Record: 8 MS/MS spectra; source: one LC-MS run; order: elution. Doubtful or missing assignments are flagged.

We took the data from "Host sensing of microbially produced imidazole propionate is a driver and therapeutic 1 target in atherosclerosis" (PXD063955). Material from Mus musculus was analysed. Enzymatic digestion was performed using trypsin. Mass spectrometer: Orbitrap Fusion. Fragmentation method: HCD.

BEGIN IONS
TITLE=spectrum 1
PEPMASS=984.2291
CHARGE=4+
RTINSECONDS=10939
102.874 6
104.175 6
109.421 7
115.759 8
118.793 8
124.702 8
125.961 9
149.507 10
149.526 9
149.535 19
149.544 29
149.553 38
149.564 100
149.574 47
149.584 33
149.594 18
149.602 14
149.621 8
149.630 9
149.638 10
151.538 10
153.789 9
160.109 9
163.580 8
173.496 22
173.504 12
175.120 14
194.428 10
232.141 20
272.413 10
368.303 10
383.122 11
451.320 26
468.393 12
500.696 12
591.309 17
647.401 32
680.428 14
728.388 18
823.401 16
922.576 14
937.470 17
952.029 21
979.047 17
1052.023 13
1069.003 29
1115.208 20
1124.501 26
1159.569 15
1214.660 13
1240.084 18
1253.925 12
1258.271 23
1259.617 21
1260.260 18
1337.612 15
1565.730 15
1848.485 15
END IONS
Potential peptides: {"(+304.21)-GNDGRPTQLPN(+0.98)EVNSAFPLERPDWDYTTPEGR": "moderate, 75%", "(+304.21)-GNDGRPTQ(+0.98)LPNEVNSAFPLERPDWDYTTPEGR": "very weak, 5%", "(+304.21)-GNDGRPTQLPNEVN(+0.98)SAFPLERPDWDYTTPEGR": "very weak, 5%"}
The doubt is over which residue is modified.
Peaks accounted for (first sequence):
175.120 y1
232.141 y2
591.309 b3
728.388 b11++
823.401 y7
937.470 b23+++
1052.023 b17++
1069.003 y18++
1115.208 y29+++
1124.501 y9
1159.569 b28+++
1240.084 y21++
1253.925 b31+++
1337.612 y23-NH3++
1565.730 y27++

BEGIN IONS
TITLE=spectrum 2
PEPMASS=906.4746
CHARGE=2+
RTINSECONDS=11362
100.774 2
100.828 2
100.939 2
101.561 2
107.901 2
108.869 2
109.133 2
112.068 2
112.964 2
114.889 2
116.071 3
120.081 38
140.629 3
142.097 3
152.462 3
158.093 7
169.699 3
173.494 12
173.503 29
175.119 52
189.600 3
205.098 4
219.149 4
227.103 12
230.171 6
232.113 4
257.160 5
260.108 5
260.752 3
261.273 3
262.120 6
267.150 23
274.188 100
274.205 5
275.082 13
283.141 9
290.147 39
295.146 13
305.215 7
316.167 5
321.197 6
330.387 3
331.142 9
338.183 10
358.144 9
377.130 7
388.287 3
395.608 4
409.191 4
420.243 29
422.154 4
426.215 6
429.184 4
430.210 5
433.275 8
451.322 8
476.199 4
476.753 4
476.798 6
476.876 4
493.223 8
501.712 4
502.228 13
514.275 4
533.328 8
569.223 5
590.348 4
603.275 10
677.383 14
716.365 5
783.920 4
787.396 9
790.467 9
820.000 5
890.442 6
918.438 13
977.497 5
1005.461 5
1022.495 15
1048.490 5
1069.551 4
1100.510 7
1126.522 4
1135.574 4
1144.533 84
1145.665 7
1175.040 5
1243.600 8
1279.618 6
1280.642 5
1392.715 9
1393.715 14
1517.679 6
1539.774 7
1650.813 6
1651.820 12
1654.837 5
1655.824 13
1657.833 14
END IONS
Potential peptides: {"(+304.21)-DLGSLN(+0.98)GTFVNDVR": "weak, 50%", "(+304.21)-DLGSLNGTFVN(+0.98)DVR": "very weak, 25%"}
The doubt is over which residue is modified.
Peaks accounted for (first sequence):
120.081 imm F
158.093 y1-NH3
175.119 y1
257.160 y2-NH3
274.188 y2
305.215 tag ion
420.243 b1
533.328 b2
590.348 b3
677.383 b4
790.467 b5
890.442 y8-NH3
1005.461 y9-NH3
1022.495 y9
1135.574 y10
1392.715 y13
1393.715 y13 iso1

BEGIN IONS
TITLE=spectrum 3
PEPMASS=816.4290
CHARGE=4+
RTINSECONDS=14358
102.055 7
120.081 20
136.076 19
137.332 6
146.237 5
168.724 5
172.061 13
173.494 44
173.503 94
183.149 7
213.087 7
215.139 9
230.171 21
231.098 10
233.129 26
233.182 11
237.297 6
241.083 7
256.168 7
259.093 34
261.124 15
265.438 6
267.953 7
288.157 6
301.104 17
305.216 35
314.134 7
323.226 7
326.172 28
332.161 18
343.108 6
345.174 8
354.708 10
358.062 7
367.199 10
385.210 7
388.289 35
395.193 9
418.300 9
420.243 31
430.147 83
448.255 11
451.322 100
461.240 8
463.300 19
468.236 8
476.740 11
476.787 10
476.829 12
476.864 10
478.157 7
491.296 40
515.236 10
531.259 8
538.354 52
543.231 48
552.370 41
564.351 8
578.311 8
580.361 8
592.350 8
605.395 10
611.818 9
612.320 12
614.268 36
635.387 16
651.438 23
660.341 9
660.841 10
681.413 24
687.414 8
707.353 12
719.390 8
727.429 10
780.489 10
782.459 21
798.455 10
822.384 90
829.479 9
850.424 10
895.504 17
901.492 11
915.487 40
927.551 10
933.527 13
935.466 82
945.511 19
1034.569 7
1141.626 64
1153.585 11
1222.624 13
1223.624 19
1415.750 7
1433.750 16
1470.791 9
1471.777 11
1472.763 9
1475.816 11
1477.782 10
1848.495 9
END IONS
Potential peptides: {"(+304.21)-N(+0.98)GTEDLPYAMK(+304.21)PIDYYTETK(+304.21)": "very strong, 99%"}
Intensity explained: 36% | Bonds covered: 13 of 19 | Residues the ladder does not order: G2-T3, P7-Y8, A9-M10, P12-I13, D14-Y16
Peaks accounted for:
102.055 imm E
136.076 imm Y
305.216 tag ion
326.172 int DLP
332.161 int PYA
420.243 b1
451.322 y1
552.370 y2
578.311 b3
635.387 int AMK(+304.21)
660.341 y8-NH3++
660.841 y8-NH3++ iso1
681.413 y3
707.353 b4
782.459 y4
798.455 int YAMK(+304.21)
822.384 b5
895.504 int PYAMK(+304.21)
915.487 b11++
933.527 y10++
935.466 b6
1034.569 y12++
1223.624 y7
1415.750 y9-H2O
1433.750 y9

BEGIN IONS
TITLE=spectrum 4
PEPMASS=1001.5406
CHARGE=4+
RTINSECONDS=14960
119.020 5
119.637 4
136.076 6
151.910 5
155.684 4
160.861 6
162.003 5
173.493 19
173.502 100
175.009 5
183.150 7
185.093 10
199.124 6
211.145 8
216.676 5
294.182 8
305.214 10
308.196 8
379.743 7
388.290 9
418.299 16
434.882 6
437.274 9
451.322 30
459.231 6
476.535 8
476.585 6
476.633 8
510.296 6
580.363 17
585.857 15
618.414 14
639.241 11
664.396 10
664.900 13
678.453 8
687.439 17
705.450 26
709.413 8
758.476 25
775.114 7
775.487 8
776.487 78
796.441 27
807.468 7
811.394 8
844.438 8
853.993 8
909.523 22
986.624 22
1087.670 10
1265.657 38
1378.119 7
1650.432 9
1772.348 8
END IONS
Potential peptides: {"(+304.21)-LSLSAPLTTN(+0.98)GLPESTDSK(+304.21)DSELQLSEEK(+304.21)": "strong, 85%"}
Intensity explained: 49% | Bonds covered: 12 of 28 | Residues the ladder does not order: S2-L3, P6-L7, T9-L12, P13-Q24
Peaks accounted for:
183.150 int PL-CO
211.145 int PL
305.214 tag ion
418.299 b1
451.322 y1
580.363 y2
618.414 b3
687.439 b4-H2O
705.450 b4
709.413 y3
758.476 b5-H2O
776.487 b5
796.441 y4
909.523 y5
986.624 b7
1087.670 b8
1265.657 y17++

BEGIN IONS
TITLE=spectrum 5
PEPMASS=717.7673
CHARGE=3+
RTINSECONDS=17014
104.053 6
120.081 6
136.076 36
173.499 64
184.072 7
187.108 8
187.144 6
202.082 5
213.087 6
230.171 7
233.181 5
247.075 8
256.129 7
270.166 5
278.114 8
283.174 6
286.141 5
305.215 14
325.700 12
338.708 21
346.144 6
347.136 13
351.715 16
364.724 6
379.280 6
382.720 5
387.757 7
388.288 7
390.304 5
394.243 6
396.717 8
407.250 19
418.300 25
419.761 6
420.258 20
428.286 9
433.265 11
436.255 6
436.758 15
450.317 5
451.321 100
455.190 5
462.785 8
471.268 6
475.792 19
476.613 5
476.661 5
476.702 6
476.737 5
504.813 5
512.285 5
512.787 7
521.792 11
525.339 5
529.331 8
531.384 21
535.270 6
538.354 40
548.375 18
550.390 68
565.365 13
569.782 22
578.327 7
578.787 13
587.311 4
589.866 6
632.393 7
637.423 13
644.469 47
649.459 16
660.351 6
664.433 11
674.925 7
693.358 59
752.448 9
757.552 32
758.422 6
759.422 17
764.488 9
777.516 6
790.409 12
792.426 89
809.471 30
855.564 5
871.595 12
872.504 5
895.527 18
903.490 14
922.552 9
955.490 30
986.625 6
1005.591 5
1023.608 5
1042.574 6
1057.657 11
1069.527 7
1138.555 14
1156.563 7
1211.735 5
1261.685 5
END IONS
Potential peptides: {"(+304.21)-LLLINN(+0.98)AATLGDVSK(+304.21)": "very strong, 98%"}
Intensity explained: 28% | Bonds covered: 14 of 14 | Residues the ladder does not order: none
Peaks accounted for:
286.141 int LGD
305.215 tag ion
390.304 a1
418.300 b1
451.321 y1
531.384 b2
538.354 y2
637.423 y3
644.469 b3
752.448 y4
757.552 b4
809.471 y5
871.595 b5
922.552 y6
986.625 b6
1005.591 y7-H2O
1023.608 y7
1057.657 b7
1211.735 b9-H2O

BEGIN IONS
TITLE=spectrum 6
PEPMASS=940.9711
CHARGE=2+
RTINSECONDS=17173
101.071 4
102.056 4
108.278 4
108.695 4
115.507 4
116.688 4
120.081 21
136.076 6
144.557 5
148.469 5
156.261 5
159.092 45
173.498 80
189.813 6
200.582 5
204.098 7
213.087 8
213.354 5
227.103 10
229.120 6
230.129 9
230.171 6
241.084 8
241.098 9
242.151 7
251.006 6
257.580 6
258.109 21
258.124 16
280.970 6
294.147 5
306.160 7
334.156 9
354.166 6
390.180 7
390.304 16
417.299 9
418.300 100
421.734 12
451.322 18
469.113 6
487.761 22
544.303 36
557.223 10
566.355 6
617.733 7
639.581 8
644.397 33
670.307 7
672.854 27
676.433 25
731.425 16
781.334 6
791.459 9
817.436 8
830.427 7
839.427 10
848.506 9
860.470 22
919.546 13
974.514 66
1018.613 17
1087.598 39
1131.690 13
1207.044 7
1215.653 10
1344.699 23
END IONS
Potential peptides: {"(+304.21)-LPESENLQEFWAN": "very strong, 99%"}
Intensity explained: 52% | Bonds covered: 10 of 12 | Peptide ends: one end was not made by the enzyme | Residues the ladder does not order: P2-E3, A12-N13
Peaks accounted for:
101.071 imm Q
102.056 imm E
120.081 imm F
159.092 imm W
204.098 y2
227.103 int PE
230.129 int WA-CO
242.151 int LQ
258.109 int QE
258.124 int WA
306.160 int FW-CO
334.156 int FW
390.180 y3
390.304 a1
418.300 b1
557.223 int PESEN
644.397 b3
670.307 int PESENL
731.425 b4
860.470 b5
974.514 b6
1087.598 b7
1215.653 b8
1344.699 b9

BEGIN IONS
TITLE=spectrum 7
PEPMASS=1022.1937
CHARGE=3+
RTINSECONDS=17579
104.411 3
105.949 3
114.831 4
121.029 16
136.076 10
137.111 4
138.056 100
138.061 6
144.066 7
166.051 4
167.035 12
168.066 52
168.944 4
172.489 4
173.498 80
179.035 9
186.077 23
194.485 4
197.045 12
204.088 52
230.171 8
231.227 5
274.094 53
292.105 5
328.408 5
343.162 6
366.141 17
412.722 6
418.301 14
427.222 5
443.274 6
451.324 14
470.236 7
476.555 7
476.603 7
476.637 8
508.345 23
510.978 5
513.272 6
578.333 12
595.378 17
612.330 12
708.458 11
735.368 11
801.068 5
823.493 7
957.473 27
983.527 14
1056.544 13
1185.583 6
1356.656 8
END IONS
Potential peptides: {"(+304.21)-IC(+57.02)YTDVEGNLGVLENVC(+57.02)DLSGK(+304.21) via the M+1 peak": "very strong, 98%"}
Intensity explained: 24% | Bonds covered: 12 of 21 | Residues the ladder does not order: Y3-D5, G8-N9, L10-V16
Peaks accounted for:
136.076 imm Y
343.162 int ENV
418.301 b1
451.324 y1
508.345 y2
578.333 b2
595.378 y3
708.458 y4
823.493 y5
957.473 b5
983.527 y6
1056.544 b6
1185.583 b7
1356.656 b9

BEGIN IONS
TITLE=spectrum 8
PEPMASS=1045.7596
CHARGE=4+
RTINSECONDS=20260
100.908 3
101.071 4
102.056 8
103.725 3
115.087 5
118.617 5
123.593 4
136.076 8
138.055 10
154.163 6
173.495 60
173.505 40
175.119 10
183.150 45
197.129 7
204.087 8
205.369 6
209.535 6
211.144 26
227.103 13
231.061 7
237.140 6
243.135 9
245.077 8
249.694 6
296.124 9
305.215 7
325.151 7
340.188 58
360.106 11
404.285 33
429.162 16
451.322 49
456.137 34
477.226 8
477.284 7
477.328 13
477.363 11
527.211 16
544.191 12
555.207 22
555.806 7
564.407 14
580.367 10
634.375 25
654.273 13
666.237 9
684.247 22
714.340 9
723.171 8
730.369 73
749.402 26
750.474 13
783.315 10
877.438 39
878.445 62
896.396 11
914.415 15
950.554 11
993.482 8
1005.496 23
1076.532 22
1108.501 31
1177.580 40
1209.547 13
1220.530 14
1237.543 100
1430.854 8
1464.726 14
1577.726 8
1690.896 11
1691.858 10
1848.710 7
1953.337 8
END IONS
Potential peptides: {"(+304.21)-VTEDEN(+0.98)DEPIEIPSEDDGTVLLSTVTAQFPGAC(+57.02)GLR": "strong, 90%"}
Intensity explained: 57% | Bonds covered: 14 of 35 | Residues the ladder does not order: T2-E3, N6-D7, P9-V20, S23-V25, P30-L35
Peaks accounted for:
101.071 imm Q
102.056 imm E
175.119 y1
183.150 int PI-CO
211.144 int PI
227.103 int EP
231.061 int N(+0.98)D
243.135 int IE
245.077 int ED
305.215 tag ion
340.188 int EPI
360.106 int DEN(+0.98)
404.285 b1
429.162 int PSED
544.191 int PSEDD
634.375 b3
730.369 y7
749.402 b4
877.438 y8
878.445 b5
1005.496 y9
1076.532 y10
1108.501 b7
1177.580 y11
1209.547 a8
1237.543 b8
1464.726 y14
1690.896 y16